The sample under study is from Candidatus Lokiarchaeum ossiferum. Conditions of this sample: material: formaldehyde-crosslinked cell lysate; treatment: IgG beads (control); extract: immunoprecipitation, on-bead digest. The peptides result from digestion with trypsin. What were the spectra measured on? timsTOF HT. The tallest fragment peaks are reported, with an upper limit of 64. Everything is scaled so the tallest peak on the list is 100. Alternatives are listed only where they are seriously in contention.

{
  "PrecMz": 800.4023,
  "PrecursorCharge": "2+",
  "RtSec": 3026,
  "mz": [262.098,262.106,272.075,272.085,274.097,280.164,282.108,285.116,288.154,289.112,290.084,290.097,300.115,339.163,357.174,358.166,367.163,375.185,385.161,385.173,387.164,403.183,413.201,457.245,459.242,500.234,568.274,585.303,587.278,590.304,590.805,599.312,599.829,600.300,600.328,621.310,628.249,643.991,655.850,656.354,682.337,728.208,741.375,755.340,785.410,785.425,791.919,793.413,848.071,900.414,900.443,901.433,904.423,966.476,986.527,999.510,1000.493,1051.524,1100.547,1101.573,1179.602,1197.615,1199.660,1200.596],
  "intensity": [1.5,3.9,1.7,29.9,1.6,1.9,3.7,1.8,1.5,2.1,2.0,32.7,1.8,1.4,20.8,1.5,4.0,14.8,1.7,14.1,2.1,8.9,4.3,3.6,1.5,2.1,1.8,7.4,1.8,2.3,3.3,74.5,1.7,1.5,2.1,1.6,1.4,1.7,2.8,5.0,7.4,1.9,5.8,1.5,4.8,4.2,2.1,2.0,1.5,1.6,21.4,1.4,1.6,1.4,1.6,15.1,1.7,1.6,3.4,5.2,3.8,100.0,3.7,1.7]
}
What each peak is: 457.245 -> y3, 585.303 -> y4, 785.425 -> y6, 900.443 -> y7, 999.510 -> y8, 1100.547 -> y9, 1197.615 -> y10, 599.312 -> y10 2+, 655.850 -> y11 2+, 290.097 -> b3, 403.183 -> b4, 500.234 -> b5, 568.274 -> y4-NH3, 1179.602 -> y10-H2O, 590.304 -> y10-H2O 2+, 590.805 -> y10-NH3 2+, 272.085 -> b3-H2O, 385.173 -> b4-H2O, 682.337 -> b7-H2O, 262.106 -> a3, 375.185 -> a4, 413.201 -> internal-DSIP
Suggested sequence: SDSIPTVDSLQYFK (99%)
Formula: C72H110N16O25; Theoretical neutral mass: 1598.7828 Da; Precursor mass error: +4.5 ppm; Intensity explained: 77%; Bonds covered: 8 of 13; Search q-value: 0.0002; Protein match: Dihydromethanophenazine:CoB--CoM heterodisulfide reductase subunit D (NEF87_000687, A0ABY6HLL8); Position in protein: 119-132; Organism: Candidatus Lokiarchaeum